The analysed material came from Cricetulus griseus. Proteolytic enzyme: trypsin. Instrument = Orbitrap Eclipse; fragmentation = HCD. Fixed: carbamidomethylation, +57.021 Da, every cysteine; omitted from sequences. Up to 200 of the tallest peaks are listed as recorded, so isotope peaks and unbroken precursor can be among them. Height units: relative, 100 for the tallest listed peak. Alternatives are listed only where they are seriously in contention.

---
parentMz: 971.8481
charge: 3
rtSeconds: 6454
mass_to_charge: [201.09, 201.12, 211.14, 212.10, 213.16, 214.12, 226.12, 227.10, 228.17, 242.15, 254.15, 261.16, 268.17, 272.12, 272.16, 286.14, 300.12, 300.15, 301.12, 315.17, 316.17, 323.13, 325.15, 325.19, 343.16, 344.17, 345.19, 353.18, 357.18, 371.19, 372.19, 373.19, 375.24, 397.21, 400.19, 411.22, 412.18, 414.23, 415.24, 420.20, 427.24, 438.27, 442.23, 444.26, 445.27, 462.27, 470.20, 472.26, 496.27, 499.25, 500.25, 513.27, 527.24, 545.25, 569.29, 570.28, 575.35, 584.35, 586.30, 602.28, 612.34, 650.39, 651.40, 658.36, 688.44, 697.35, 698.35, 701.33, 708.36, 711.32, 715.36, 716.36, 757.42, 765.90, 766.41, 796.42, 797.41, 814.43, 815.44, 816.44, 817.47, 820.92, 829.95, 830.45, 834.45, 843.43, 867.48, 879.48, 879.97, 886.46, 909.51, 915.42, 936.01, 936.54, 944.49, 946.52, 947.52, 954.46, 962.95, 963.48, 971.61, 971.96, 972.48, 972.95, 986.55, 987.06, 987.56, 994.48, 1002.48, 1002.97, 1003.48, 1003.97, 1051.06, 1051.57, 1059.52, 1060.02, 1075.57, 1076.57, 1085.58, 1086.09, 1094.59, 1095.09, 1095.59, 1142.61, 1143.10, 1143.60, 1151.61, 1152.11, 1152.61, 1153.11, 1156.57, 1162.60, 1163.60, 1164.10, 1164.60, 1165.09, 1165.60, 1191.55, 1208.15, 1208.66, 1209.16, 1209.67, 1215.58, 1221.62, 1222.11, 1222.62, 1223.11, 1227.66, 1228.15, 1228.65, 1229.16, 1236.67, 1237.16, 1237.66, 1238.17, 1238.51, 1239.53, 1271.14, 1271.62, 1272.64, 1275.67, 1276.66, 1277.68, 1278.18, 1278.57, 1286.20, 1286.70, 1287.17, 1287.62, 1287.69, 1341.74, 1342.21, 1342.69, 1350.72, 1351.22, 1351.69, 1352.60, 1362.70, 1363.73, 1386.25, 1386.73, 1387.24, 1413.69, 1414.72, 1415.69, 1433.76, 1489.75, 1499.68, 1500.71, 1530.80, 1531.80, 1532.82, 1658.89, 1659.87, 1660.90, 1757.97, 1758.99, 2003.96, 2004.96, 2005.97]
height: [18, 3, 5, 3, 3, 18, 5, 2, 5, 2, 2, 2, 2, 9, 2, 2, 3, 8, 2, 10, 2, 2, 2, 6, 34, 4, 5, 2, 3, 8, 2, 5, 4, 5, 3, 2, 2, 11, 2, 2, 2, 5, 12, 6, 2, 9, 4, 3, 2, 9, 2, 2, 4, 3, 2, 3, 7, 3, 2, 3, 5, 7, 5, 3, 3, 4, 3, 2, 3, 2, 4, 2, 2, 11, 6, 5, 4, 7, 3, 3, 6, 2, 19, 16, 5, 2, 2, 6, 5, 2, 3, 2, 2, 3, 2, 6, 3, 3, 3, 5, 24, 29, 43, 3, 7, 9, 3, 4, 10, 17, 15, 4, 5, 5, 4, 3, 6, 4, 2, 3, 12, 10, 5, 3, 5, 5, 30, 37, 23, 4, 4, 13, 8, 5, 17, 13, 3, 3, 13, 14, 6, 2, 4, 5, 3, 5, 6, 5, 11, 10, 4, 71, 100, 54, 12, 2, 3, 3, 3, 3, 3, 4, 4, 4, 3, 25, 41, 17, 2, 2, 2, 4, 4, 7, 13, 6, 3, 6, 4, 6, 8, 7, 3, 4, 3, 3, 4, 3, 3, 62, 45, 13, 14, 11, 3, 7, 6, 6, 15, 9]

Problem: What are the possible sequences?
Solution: AAAEVGINSETIVKPASISEEELLSSIR (99%)

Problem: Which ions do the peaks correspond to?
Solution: 375.24 y3, 462.27 y4, 575.35 y5, 688.44 y6, 817.47 y7, 946.52 y8, 1075.57 y9, 1162.60 y10, 1275.67 y11, 1362.70 y12, 1433.76 y13, 1530.80 y14, 765.90 y14++, 1658.89 y15, 829.95 y15++, 1757.97 y16, 879.48 y16++, 936.01 y17++, 986.55 y18++, 1051.06 y19++, 1094.59 y20++, 1151.61 y21++, 1208.15 y22++, 1236.67 y23++, 1286.20 y24++, 1350.72 y25++, 1386.25 y26++, 214.12 b3, 343.16 b4, 442.23 b5, 499.25 b6, 612.34 b7, 1156.57 b12, 444.26 y4-H2O, 1085.58 y20-H2O++, 1142.61 y21-H2O++, 1143.10 y21-NH3++, 1227.66 y23-H2O++, 1228.15 y23-NH3++, 1342.21 y25-NH3++, 325.15 b4-H2O, 708.36 b8-H2O, 867.48 b18-H2O++, 315.17 a4, 414.23 a5, 201.09 AE internal, 201.12 SI internal, 213.16 IV internal, 228.17 VK internal, 254.15 ASI-H2O internal, 272.12 AAE internal, 272.16 ASI internal, 286.14 EVG internal, 300.15 AEV internal, 357.18 AEVG internal, 371.19 AAEV internal, 372.19 GINS internal, 316.17 a4 isotope, 344.17 b4 isotope, 415.24 a5 isotope, 445.27 y4-H2O isotope, 500.25 b6 isotope, 830.45 y15++ isotope, 947.52 y8 isotope, 987.06 y18++ isotope, 987.56 y18++ 2nd isotope, 1076.57 y9 isotope, 1086.09 y20-H2O++ isotope, 1143.60 y21-NH3++ isotope, 1152.11 y21++ isotope, 1152.61 y21++ 2nd isotope, 1153.11 y21++ 3rd isotope, 1163.60 y10 isotope, 1208.66 y22++ isotope, 1209.16 y22++ 2nd isotope, 1209.67 y22++ 3rd isotope, 1228.65 y23-NH3++ isotope, 1229.16 y23-NH3++ 2nd isotope, 1237.16 y23++ isotope, 1237.66 y23++ 2nd isotope, 1238.17 y23++ 3rd isotope, 1286.70 y24++ isotope, 1351.22 y25++ isotope, 1531.80 y14 isotope, 1758.99 y16 isotope

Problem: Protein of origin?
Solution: Bifunctional methylenetetrahydrofolate dehydrogenase/cyclohydrolase, mitochondrial (Mthfd2, G3I4A7), residues 91 to 118 (other genes whose proteins hold it: 1).

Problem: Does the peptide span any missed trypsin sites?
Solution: Missed cleavages: none.

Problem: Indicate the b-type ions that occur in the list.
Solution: b3, b4, b5, b6, b7 and b12.

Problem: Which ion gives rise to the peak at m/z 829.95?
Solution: m/z 829.95 corresponds to y15++, i.e. the last 15 residues (KPASISEEELLSSIR), charge 2+.